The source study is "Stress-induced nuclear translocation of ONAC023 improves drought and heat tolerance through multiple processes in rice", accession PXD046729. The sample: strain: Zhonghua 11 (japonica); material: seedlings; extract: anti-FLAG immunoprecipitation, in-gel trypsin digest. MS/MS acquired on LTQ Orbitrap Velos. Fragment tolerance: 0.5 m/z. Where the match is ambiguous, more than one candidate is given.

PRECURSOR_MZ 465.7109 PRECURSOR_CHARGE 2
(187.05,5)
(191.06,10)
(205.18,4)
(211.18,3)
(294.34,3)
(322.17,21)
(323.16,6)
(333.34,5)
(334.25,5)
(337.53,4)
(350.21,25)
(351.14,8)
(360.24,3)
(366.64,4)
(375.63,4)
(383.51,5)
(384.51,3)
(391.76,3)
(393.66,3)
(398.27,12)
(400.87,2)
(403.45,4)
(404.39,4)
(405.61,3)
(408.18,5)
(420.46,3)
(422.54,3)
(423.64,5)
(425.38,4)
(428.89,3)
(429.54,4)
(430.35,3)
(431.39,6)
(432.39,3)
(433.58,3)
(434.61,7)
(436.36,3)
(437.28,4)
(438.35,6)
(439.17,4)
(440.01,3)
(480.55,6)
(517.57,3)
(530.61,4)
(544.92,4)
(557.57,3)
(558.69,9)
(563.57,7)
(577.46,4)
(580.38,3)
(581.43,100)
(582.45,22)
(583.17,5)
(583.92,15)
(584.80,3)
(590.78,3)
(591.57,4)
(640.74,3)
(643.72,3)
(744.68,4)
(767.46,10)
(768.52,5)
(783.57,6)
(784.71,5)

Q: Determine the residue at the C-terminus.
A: It is lysine (K).

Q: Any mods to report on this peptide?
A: Yes, report oxidation on M3.

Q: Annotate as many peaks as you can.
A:
333.34,y(3)
581.43,y(5)
350.21,b(2)
580.38,b(4)-H2O
322.17,a(2)
351.14,b(2) 13C
582.45,y(5) 13C

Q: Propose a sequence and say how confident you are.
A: {"WYM[+15.9949]TEGK": "95%"}

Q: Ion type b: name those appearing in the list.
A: b2.

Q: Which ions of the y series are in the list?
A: y3 and y5.

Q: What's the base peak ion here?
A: The peak at m/z 581.43 comes from y(5), that is, the last 5 residues (MTEGK), charge 1+.

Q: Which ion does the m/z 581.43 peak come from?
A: The annotation at m/z 581.43 is y(5), which stands for the last 5 residues (MTEGK), charge 1+.